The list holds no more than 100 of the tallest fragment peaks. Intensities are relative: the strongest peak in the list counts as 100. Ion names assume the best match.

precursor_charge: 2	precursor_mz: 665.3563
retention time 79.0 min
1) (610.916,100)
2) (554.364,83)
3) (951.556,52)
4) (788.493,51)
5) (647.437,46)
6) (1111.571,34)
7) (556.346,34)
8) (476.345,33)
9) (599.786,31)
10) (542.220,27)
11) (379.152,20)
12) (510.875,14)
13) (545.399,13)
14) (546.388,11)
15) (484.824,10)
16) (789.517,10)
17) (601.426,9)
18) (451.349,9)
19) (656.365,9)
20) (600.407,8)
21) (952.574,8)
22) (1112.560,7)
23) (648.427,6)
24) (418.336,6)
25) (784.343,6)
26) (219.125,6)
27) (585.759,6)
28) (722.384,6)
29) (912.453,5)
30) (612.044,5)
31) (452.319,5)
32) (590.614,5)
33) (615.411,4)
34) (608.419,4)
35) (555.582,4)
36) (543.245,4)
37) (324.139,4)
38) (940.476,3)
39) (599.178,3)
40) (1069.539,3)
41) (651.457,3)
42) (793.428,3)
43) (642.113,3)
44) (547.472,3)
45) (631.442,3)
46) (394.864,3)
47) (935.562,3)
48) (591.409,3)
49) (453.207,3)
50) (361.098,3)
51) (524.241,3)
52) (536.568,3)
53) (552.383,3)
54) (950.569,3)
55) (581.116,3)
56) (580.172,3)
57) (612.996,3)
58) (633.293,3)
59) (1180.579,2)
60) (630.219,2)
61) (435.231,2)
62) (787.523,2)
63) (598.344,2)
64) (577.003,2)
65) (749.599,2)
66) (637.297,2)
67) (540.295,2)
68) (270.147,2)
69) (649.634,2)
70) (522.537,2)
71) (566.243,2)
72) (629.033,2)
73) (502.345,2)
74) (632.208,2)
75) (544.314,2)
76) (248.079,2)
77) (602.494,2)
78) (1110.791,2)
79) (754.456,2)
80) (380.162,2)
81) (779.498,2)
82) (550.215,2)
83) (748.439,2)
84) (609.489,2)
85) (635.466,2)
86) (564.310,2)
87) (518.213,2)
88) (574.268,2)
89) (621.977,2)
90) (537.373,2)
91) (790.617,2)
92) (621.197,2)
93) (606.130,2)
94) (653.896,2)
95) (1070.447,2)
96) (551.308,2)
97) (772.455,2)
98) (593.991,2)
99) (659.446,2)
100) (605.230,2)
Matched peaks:
219.13,y(2) +SL
379.15,y(3) +C(cam)
542.22,y(4) +Y
784.34,y(6) +LE
659.45,b(3) +(tmtpro)-LQL
788.49,b(4) +E
951.56,b(5) +Y
1111.57,b(6) +C(cam)
1180.58,b(7)-H2O
631.44,a(3)
656.37,precursor-H2O 2+
380.16,y(3) 13C
952.57,b(5) 13C
1112.56,b(6) 13C
Proposed peptides: {"(tmtpro)-LQLEYC(cam)SL": 0.99}
Intensity explained: 27%
Bonds covered: 5 of 7
Protein: Ribonuclease inhibitor (RNH1, P13489)
Location: 147-154
Organism: Homo sapiens

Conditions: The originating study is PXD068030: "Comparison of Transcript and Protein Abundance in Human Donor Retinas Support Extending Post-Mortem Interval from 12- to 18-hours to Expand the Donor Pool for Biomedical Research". The sample is from Homo sapiens. Sample details: material: retina (macular punch inferior to fovea); mixed in multiplex: post-mortem interval 12 h and 18 h, 7 donors; fraction: high pH fraction 23% acetonitrile. The protein sample was treated with trypsin for digestion. Instrument: Orbitrap Eclipse; fragmentation: CID.